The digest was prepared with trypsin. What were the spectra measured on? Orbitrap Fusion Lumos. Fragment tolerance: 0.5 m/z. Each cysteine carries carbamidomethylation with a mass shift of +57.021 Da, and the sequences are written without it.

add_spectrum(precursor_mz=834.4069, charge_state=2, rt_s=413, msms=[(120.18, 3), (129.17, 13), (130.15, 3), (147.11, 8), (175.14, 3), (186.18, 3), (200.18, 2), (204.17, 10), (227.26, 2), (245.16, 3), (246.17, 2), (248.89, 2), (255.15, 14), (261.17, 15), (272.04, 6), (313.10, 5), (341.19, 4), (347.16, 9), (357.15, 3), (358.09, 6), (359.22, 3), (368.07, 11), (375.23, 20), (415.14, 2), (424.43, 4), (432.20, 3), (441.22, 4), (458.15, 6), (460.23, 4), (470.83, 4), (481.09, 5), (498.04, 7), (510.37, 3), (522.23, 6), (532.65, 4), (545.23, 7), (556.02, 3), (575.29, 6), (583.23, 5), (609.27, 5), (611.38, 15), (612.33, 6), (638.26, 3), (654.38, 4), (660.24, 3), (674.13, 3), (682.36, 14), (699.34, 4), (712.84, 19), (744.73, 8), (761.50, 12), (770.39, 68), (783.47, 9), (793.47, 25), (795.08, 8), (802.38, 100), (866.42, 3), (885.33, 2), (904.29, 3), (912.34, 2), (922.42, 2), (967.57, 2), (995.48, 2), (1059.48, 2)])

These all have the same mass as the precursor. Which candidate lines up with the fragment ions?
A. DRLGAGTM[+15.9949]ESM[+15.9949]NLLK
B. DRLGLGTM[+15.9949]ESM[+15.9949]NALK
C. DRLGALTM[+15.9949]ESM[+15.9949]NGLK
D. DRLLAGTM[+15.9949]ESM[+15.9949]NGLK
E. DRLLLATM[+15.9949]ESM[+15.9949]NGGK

Answer E: DRLLLATM[+15.9949]ESM[+15.9949]NGGK.

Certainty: very high
Ions assigned: y1-18 at 129.17; y1 at 147.11; y2-18 at 186.18; y2 at 204.17; b2-17 at 255.15; y3 at 261.17; b2 at 272.04; y4-17 at 358.09; b3-17 at 368.07; y4 at 375.23; y5 at 522.23; y6 at 609.27; b5 at 611.38; b5 iso1 at 612.33; a6 at 654.38; b6 at 682.36; b14^2 at 761.50; b7 at 783.47; y8 at 885.33; b9 at 1059.48